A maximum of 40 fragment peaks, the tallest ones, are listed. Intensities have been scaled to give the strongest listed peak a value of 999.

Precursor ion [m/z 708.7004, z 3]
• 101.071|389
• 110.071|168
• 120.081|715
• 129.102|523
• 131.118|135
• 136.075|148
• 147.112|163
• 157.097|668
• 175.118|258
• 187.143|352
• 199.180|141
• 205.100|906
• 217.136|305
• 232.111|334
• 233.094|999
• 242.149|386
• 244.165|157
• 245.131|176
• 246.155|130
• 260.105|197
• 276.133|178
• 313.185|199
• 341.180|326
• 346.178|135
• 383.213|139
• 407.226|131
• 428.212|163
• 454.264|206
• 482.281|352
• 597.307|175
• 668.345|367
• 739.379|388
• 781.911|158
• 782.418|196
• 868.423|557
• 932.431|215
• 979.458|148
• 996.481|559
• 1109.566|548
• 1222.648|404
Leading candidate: TMIQSPSGVILQEAADVHAR isolated at M+1, 0.90
Elemental formula: C90H151N27O30S; Theoretical neutral mass: 2122.0841 Da; Source protein: Desmoplakin (DSP, P15924); Location: 983-1002; Measured neutral mass: 2123.079 Da (M+1 peak)
Labelled peaks:
- 101.07: imm(Q)
- 110.07: imm(H)
- 129.10: int GV-CO
- 157.10: int GV
- 175.12: y1
- 205.10: a2
- 217.14: int MI-CO
- 233.09: b2
- 242.15: int IQ
- 245.13: int MI
- 246.16: y2
- 341.18: int PSGV
- 346.18: b3
- 383.21: y3
- 454.26: int PSGVI
- 482.28: y4
- 597.31: y5
- 668.35: y6
- 739.38: y7
- 781.91: y15++
- 782.42: y15++ isotope
- 868.42: y8
- 979.46: y9-NH3
- 996.48: y9
- 1109.57: y10
- 1222.65: y11

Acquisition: Sample species: Homo sapiens. Transfected 293T cells were labelled with biotin, lysed in RIPA buffer, and biotinylated proteins were captured on streptavidin beads and digested on-bead with trypsin. Peptides were run on nano-LC C18 (60 min) with Orbitrap Velos Pro data-dependent CID. Sample conditions: strain: HEK293T; material: cells, streptavidin pull-down of biotinylated proteins; treatment: biotin; dose: 500 µM biotin; time: 3 h biotin labelling; medium: DMEM with 10% fetal bovine serum. Digestion enzyme: trypsin. The peptide ions were fragmented by HCD; the mass spectrometer was LTQ Orbitrap Velos.